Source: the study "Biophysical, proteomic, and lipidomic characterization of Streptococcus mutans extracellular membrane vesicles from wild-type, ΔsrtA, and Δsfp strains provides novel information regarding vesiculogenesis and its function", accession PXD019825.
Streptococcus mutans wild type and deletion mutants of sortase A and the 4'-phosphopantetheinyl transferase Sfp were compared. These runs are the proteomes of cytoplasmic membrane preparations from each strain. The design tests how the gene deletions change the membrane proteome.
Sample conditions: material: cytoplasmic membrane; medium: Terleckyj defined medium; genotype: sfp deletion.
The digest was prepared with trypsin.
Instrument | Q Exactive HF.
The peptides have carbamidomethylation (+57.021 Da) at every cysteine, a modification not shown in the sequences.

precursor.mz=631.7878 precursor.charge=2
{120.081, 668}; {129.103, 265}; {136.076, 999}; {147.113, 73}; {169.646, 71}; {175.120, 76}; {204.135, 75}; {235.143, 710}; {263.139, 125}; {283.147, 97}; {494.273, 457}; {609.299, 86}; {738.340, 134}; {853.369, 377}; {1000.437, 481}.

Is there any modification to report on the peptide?
Yes. Reportable: deamidation on N6.

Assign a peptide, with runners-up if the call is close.
VYFDEN[+0.9840]GVYR, 99%

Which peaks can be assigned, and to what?
- imm. F, 120.081
- imm. Y, 136.076
- y1, 175.120
- a2, 235.143
- b2, 263.139
- y4, 494.273
- y5, 609.299
- y6, 738.340
- y7, 853.369
- y8, 1000.437

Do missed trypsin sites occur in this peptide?
No missed cleavages.

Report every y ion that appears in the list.
y1, y4, y5, y6, y7 and y8.

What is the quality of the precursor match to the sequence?
Theoretical m/z 631.7880; mass error -0.4 ppm.